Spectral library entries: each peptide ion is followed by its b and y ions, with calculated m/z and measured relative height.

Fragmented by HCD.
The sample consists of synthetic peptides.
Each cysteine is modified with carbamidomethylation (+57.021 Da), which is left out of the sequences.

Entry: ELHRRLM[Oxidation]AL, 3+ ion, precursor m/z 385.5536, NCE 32
> 132.10 100 = y1
> 203.14 23 = y2
> 346.70 71 = b5++
> 380.19 9 = b3
> 403.24 48 = b6++
> 456.76 44 = y7++
> 476.76 92 = b7++
> 512.28 9 = b8++
> 513.31 17 = y8++

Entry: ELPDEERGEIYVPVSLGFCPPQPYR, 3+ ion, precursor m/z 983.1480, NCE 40
> 175.12 100 = y1
> 243.13 15 = b2
> 435.24 41 = y3
> 463.71 19 = b8++
> 660.35 22 = y5
> 757.40 80 = y6
> 917.43 34 = y7
> 926.42 16 = b8
> 1055.46 30 = b9
> 1064.50 23 = y8
> 1121.52 69 = y9
> 1168.55 26 = b10
> 1304.63 17 = y22++
> 1321.64 21 = y11
> 1331.61 24 = b11
> 1430.68 28 = b12
> 1517.76 36 = y13

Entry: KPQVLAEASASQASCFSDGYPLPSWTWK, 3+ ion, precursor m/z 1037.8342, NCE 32
> 147.11 12 = y1
> 226.15 8 = b2
> 333.19 20 = y2
> 354.21 4 = b3
> 434.24 22 = y3
> 453.28 11 = b4
> 541.80 4 = b11++
> 566.37 8 = b5
> 605.82 4 = b12++
> 620.32 13 = y4
> 637.40 11 = b6
> 641.34 9 = b13++
> 707.35 6 = y5
> 766.45 12 = b7
> 804.40 100 = y6
> 837.48 12 = b8
> 917.49 7 = y7
> 924.51 12 = b9
> 995.55 11 = b10
> 1014.54 84 = y8
> 1082.58 9 = b11
> 1177.60 8 = y9
> 1234.63 12 = y10
> 1281.68 15 = b13
> 1368.71 7 = b14
> 1436.68 11 = y12

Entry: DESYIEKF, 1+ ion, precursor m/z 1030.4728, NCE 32
> 245.08 49 = b2
> 294.18 65 = y2
> 332.11 100 = b3
> 423.22 21 = y3
> 495.17 43 = b4
> 536.31 14 = y4
> 608.26 17 = b5
> 786.40 6 = y6